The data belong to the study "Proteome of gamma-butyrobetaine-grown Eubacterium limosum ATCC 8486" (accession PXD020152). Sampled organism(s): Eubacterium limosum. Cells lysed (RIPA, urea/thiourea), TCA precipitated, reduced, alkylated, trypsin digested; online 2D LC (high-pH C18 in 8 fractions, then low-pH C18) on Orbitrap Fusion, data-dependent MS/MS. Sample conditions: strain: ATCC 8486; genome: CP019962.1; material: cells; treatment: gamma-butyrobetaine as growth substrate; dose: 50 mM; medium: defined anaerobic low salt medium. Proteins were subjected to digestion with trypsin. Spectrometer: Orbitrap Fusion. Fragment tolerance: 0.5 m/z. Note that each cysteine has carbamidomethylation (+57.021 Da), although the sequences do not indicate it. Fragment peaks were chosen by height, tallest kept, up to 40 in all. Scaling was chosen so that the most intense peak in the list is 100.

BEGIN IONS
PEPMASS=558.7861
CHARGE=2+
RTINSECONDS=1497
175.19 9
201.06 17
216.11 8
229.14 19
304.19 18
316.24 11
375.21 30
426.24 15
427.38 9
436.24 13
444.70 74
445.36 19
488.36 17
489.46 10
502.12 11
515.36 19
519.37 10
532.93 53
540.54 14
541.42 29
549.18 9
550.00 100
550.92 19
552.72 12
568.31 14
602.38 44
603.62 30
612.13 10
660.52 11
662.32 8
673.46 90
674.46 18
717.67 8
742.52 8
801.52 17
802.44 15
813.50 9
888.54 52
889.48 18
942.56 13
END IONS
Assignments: y1 (175.19); y2 (304.19); y3 (375.21); y4 (488.36); y5 (602.38); y6 (673.46); y7 (801.52); y8 (888.54); y8++ (444.70); b2 (229.14); b3 (316.24); b5 (515.36); b7 (742.52); b8 (813.50); b9 (942.56); b4-H2O (426.24); parent-H2O++ (550.00); y6 iso1 (674.46); y8 iso1 (889.48)
Call: N[Deamidated]LSQANLAER
Estimated probability: 90%
Bond coverage: 8 of 9
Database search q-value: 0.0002
From protein: XRE family transcriptional regulator (B2M23_19735, A0AAC9W501)
Species: Eubacterium limosum
Residues whose order the peaks leave open: N1-L2